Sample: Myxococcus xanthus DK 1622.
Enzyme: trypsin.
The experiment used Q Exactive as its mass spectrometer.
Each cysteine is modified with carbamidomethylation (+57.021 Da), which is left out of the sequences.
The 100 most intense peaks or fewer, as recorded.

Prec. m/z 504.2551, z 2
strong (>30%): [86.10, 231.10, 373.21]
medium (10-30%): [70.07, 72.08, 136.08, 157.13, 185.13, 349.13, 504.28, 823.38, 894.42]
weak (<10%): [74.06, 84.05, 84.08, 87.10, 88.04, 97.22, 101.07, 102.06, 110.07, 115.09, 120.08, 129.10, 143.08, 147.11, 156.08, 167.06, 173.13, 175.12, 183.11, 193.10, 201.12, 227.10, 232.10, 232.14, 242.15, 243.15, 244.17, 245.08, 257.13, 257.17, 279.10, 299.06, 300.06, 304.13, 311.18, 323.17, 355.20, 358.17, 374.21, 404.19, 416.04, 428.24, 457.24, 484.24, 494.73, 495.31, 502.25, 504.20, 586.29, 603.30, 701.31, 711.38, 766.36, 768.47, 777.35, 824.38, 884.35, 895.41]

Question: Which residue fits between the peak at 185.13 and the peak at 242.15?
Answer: For a gap of 57.02, the match is glycine (G), with residue mass 57.02.

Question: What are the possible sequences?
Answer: IAGYTEPEK (confidence 0.99)

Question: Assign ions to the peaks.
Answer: [(70.07, "Imm-P"), (74.06, "Imm-T"), (84.05, "Imm-E-H2O"), (84.08, "Imm-K-NH3"), (86.10, "Imm-L/I"), (87.10, "Imm-L/I+i"), (102.06, "Imm-E"), (129.10, "y(1)-H2O"), (136.08, "Imm-Y"), (147.11, "y(1)"), (157.13, "a(2)"), (185.13, "b(2)"), (227.10, "internal-EP"), (231.10, "internal-TE"), (232.10, "internal-TE+i"), (242.15, "b(3)"), (355.20, "y(3)-H2O"), (373.21, "y(3)"), (374.21, "y(3)+i"), (484.24, "y(4)-H2O"), (502.25, "y(4)"), (603.30, "y(5)"), (766.36, "y(6)"), (823.38, "y(7)"), (824.38, "y(7)+i"), (894.42, "y(8)"), (895.41, "y(8)+i")]

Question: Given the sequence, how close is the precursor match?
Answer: Error -1.5 ppm vs. calculated m/z 504.2558.

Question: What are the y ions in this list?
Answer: y1, y3, y4, y5, y6, y7 and y8.